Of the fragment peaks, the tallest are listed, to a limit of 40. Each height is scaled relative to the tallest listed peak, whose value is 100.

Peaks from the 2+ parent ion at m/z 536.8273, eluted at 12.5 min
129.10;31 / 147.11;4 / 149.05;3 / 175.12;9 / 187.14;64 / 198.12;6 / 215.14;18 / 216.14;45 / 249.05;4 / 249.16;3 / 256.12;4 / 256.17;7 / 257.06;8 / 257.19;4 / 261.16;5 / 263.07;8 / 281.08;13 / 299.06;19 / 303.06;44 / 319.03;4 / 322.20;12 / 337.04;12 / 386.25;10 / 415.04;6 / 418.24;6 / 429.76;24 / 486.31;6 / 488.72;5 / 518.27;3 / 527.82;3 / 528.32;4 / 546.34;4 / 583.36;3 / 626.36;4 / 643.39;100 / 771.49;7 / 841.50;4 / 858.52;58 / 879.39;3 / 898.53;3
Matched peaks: 175.12 -> y1, 187.14 -> a2, 198.12 -> int. SK-H2O, 215.14 -> b2, 216.14 -> int. SK, 322.20 -> y6 2+, 386.25 -> y7 2+, 418.24 -> y4, 429.76 -> y8 2+, 486.31 -> y9 2+, 527.82 -> parent-H2O 2+, 528.32 -> parent-NH3 2+, 546.34 -> y5, 626.36 -> y6-NH3, 643.39 -> y6, 771.49 -> y7, 858.52 -> y8, 898.53 -> b9
Match: TISKPKGSVR - 99%
Modifications: none
Molecular formula: C46H85N15O14
Intensity explained: 66%
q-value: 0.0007
Neutral mass: 1071.640 Da
Residues whose order the peaks leave open: G7-V9

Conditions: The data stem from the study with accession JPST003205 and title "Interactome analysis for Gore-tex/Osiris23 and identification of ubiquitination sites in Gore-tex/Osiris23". The sample originates from Drosophila melanogaster. The sample: strain: Schneider 2 (S2) cells; material: cultured cells; medium: Sf-900II serum-free medium. Proteins were proteolysed with trypsin.